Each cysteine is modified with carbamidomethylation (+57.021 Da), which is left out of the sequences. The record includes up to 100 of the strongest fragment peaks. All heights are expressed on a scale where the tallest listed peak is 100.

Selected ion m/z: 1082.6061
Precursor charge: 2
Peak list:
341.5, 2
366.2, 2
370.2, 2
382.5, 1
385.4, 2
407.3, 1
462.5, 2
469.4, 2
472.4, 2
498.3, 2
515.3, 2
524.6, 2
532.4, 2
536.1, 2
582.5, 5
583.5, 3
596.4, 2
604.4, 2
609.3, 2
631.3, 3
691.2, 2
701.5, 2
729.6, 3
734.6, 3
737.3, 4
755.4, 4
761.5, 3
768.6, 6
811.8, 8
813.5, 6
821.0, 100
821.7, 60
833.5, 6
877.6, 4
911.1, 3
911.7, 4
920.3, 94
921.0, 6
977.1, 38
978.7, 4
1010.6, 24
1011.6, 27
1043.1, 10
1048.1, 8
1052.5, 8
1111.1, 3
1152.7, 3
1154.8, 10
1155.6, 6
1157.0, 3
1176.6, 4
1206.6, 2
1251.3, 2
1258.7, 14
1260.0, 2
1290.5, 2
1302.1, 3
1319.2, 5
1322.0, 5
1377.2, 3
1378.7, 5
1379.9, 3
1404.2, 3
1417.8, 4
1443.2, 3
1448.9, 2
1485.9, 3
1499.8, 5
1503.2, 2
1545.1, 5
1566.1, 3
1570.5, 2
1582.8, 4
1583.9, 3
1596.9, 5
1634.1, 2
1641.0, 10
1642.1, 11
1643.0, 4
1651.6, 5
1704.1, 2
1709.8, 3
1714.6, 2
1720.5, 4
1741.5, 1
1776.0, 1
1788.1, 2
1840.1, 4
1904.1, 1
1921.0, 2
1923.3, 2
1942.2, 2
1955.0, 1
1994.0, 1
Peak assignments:
ion	m/z
y5	582.5
y6 +F	729.6
y9 +PPS	1010.6
y11 +TF	1258.7
y15	1641.0
y15 2+	821.0
y17 2+ +PT	920.3
b11	1154.8
b14-H2O	1417.8
b18-NH3	1904.1
b11 13C	1155.6
y15 13C	1642.1
Top candidate: VLLPTPPSTTFPPSFPLQPK [probable, 90%]
Modified residues: none
Chemical formula: C105H162N22O27
Calculated mass: 2163.1980 Da
Precursor mass error: -0.2 ppm
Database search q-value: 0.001
Protein: Death-inducer obliterator 1 (Dido1, Q8C9B9)
Taxon: Mus musculus
Measured neutral mass: 2163.198 Da
Residues the ladder does not order: V1-L3, P4-T5, P6-T9, T10-F11, P12-S14, P16-K20

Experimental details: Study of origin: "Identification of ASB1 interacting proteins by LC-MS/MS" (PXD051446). Origin (species): Mus musculus. Sample details: material: testis; treatment: anti-ASB1 immunoprecipitation; extract: immunoprecipitate, in-gel tryptic digest. The protease here was trypsin. Instrument of acquisition: LTQ Orbitrap Velos. The fragment scans are low resolution (about ±0.5 m/z).